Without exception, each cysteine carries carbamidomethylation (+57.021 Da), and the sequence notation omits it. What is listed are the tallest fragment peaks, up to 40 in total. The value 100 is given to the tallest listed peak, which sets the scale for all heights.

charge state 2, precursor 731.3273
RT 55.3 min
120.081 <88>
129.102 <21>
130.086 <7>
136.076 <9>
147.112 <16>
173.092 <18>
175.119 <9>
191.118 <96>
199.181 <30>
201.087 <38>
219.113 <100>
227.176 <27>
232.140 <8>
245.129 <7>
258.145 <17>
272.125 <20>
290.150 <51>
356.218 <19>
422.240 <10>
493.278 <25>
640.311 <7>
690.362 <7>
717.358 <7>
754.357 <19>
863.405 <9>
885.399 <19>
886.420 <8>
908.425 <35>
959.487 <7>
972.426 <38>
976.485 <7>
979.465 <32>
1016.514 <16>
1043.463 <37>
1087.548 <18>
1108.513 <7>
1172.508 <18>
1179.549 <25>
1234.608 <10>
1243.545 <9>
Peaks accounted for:
  147.11 y(1) +K
  422.24 y(3) +FQ
  493.28 y(4) +A
  640.31 y(5) +M[Oxidation]
  754.36 y(6) +N
  885.40 y(7) +M
  972.43 y(8) +S
  1043.46 y(9) +A
  1172.51 y(10) +E
  1243.55 y(11) +A
  219.11 b(2) +AF
  290.15 b(3) +A
  129.10 y(1)-H2O
  130.09 y(1)-NH3
  258.15 y(2)-NH3
  690.36 y(6)-CH4SO
  908.43 y(8)-CH4SO
  979.47 y(9)-CH4SO
  1108.51 y(10)-CH4SO
  1179.55 y(11)-CH4SO
  191.12 a(2)
  173.09 AE-CO internal
  201.09 AE internal
  272.13 AEA internal
  120.08 imm. F
Matches:
1) AFAEASMNM[Oxidation]AFQK, firm, 99%
Modified residues: oxidation on M9
Molecular formula: C63H96N16O20S2
Calculated monoisotopic mass: 1460.6428 Da
Precursor mass error: -1.9 ppm
Intensity explained: 80%
Bonds covered: 10 of 12
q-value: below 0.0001
Residues the ladder does not order: A1-F2, F11-Q12

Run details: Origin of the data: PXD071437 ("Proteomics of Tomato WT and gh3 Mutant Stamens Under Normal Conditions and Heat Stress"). The biological material was derived from Solanum lycopersicum. Recorded for this sample: strain: Micro-Tom; material: stamens from 10 mm floral buds. Enzymatic digestion was performed using trypsin. MS instrument: Q Exactive.